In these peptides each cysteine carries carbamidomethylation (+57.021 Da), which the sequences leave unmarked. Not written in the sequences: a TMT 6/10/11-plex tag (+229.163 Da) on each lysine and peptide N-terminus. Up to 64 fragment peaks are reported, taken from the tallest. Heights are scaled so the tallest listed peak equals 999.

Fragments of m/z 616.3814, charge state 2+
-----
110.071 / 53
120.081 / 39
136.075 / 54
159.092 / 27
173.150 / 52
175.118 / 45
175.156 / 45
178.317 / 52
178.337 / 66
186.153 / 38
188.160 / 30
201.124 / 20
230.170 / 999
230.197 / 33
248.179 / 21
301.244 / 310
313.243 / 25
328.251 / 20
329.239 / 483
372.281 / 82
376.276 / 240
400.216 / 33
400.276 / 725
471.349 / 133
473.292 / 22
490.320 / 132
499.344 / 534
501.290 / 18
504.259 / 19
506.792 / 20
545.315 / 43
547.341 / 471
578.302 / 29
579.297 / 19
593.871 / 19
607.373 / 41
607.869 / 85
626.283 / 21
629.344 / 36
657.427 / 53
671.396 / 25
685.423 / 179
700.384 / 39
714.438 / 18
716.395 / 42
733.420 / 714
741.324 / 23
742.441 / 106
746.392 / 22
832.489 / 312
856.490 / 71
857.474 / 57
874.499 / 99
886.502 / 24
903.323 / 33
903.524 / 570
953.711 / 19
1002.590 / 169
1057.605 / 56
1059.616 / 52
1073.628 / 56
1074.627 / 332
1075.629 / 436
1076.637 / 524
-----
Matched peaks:
y1 +K	376.276
y2 +N	490.320
y3 +G	547.341
y4 +W	733.420
y5 +V	832.489
y6 +A	903.524
b1 +V	329.239
b2 +A	400.276
b3 +V	499.344
b4 +W	685.423
b5 +G	742.441
b6 +N	856.490
y2-NH3	473.292
y4-NH3	716.395
y6-NH3	886.502
a1	301.244
a2	372.281
a3	471.349
a4	657.427
prec-H2O++	607.373
prec-NH3++	607.869
immonium W	159.092
cleaved tag	230.170
Hits:
1) VAVWGNK (almost certain)
Mods: only the fixed ones
Formula: C52[13C]8H96N12[15N]2O13
Mass error: -0.6 ppm
Explained intensity: 69%
Bonds covered: 6 of 6
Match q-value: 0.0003
Protein match: Glutathione S-transferase Mu 4 (GSTM4, Q03013)

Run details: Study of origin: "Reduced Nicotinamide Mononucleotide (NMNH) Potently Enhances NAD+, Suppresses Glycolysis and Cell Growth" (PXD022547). Sample species: Homo sapiens. The sample: material: cultured cells. Peptides were generated by digestion with trypsin. The instrument was Orbitrap Fusion Lumos, and the fragmentation method was HCD.